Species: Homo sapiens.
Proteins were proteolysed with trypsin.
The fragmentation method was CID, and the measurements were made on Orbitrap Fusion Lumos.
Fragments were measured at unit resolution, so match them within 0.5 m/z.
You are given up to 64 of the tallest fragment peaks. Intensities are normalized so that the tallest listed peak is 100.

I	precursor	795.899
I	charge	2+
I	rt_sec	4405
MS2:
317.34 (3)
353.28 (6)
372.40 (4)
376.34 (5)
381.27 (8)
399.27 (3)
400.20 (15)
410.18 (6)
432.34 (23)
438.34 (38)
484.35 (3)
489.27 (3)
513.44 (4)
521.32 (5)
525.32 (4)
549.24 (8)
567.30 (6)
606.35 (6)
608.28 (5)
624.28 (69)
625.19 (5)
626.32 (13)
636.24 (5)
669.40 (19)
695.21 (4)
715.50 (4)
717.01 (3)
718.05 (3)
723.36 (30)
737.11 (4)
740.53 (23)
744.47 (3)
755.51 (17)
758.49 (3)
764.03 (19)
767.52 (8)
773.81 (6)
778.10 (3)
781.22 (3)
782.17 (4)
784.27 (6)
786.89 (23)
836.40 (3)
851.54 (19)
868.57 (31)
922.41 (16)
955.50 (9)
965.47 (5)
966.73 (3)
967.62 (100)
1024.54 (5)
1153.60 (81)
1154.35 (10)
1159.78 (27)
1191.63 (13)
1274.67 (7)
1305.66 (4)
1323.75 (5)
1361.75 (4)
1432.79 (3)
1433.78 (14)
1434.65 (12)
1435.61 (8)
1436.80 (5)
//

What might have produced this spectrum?
(tmt)-SDGFSIETC(mmts)K(tmt)
Confidence in the match: near certain, 99%

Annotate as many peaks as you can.
y_5 = 868.57, b_5 = 723.36, y_8 = 1159.78, prec-H2O^2+ = 786.89, b_2 = 432.34, y_5-NH3 = 851.54, y_4 = 755.51, y_3 = 626.32, y_6 = 955.50, y_9 = 1274.67, b_7 = 965.47, b_4 = 636.24, y_1 = 376.34, y_2 = 525.32, b_3 = 489.27, b_6 = 836.40, b_1 = 317.34

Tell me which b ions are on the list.
b1, b2, b3, b4, b5, b6 and b7.